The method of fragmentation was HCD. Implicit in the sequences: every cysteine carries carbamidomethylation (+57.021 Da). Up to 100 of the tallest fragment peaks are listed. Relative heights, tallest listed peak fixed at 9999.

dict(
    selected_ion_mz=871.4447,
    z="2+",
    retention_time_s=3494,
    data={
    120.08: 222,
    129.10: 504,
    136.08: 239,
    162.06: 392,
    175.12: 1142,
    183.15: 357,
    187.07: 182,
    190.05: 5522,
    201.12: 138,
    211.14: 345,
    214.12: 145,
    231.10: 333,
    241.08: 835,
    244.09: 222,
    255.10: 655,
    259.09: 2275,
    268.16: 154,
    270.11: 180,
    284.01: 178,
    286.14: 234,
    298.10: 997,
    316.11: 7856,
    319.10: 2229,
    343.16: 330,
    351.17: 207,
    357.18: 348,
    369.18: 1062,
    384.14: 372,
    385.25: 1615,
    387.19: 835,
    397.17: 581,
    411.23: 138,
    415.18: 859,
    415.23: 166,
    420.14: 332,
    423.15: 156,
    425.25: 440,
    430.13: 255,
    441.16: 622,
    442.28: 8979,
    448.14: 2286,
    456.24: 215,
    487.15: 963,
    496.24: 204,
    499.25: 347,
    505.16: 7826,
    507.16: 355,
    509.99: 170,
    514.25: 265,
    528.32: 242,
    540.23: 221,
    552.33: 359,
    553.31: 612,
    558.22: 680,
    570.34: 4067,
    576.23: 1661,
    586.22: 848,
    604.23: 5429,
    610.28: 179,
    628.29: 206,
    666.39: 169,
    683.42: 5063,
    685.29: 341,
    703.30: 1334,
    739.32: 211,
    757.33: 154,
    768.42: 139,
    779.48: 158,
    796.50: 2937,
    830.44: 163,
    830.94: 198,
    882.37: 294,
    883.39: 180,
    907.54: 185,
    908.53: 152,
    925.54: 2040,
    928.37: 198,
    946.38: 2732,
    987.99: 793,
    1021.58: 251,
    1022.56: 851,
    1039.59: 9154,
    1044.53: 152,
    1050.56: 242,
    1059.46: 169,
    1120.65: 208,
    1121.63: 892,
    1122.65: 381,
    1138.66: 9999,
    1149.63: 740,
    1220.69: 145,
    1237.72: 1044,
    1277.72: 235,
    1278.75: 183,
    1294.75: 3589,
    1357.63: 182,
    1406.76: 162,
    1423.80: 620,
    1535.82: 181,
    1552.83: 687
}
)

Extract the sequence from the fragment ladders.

In neutral form, the 2+ precursor at m/z 871.4447 has a mass of 1740.875 Da.

y ladder from the C-terminus, baseline water + proton = 19.018:
y1 175.12: +156.10 = R
y3 385.25: +210.13 = maybe L/I + P; order not shown
y4 442.28: +57.03 = G
y5 570.34: +128.06 = Q
y6 683.42: +113.08 = L/I
y7 796.50: +113.08 = L/I
y8 925.54: +129.04 = E
y9 1039.59: +114.05 = N
y10 1138.66: +99.07 = V
y11 1237.72: +99.06 = V
y12 1294.75: +57.03 = G
y13 1423.80: +129.05 = E
y14 1552.83: +129.03 = E
How far from the last y ion to MH+? 189.05 = M(+15.99) with the terminal +42.01

b fragments, read from the N-terminus, starting with one proton (1.007):
b1 190.05: +189.04 = M(+15.99) with the terminal +42.01
b2 319.10: +129.05 = E
b3 448.14: +129.04 = E
b4 505.16: +57.02 = G
b5 604.23: +99.07 = V
b6 703.30: +99.07 = V
b8 946.38: +243.08 = maybe D + Q, or E + N; order not shown
b9 1059.46: +113.08 = L/I
b 1357.63: +298.17 = unidentified residues
MH+ - H2O - last b ion: 366.24 = unidentified residues

Reading, N- to C-terminus: [Acetyl]-M[Oxidation]EEGVVNELLQG[210.13 Da]R (unresolved stretches are given as masses). Mass does not tell L from I, so L stands for either.

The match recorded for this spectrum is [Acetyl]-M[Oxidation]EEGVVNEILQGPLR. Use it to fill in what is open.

210.13 = PL (calculated 210.137)
Its calculated mass is 1740.872 Da, and the precursor gives 1740.875.

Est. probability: 99%
Fragment annotation: [(1138.66, "y10"), (1039.59, "y9"), (442.28, "y4"), (316.11, "internal-EEG"), (505.16, "b4"), (190.05, "b1"), (604.23, "b5"), (683.42, "y6"), (570.34, "y5"), (1294.75, "y12"), (796.50, "y7"), (946.38, "b8"), (448.14, "b3"), (259.09, "internal-EE"), (319.10, "b2"), (925.54, "y8"), (576.23, "a5"), (385.25, "y3"), (703.30, "b6"), (175.12, "y1"), (1237.72, "y11"), (298.10, "internal-EEG-H2O"), (487.15, "b4-H2O"), (1121.63, "y10-NH3"), (415.18, "internal-EEGV"), (1022.56, "y9-NH3"), (586.22, "b5-H2O"), (241.08, "internal-EE-H2O"), (1552.83, "y14"), (255.10, "b2-CH4SO"), (441.16, "b4-CH4SO"), (1423.80, "y13"), (553.31, "y5-NH3"), (425.25, "y4-NH3"), (162.06, "a1"), (384.14, "b3-CH4SO"), (183.15, "internal-PL-CO"), (357.18, "internal-NEI"), (211.14, "internal-PL"), (685.29, "b6-H2O"), (231.10, "internal-EE-CO"), (420.14, "a3"), (343.16, "internal-VNE"), (430.13, "b3-H2O"), (1021.58, "y9-H2O"), (1277.72, "y12-NH3"), (286.14, "internal-EGV"), (244.09, "internal-NE"), (540.23, "b5-CH4SO"), (456.24, "internal-VNEI"), (1120.65, "y10-H2O"), (928.37, "b8-H2O"), (907.54, "y8-H2O"), (187.07, "internal-EG"), (1357.63, "b12"), (1535.82, "y14-NH3"), (666.39, "y6-NH3"), (1059.46, "b9"), (1406.76, "y13-NH3"), (779.48, "y7-NH3"), (268.16, "internal-GPL"), (214.12, "internal-VN"), (1220.69, "y11-NH3")]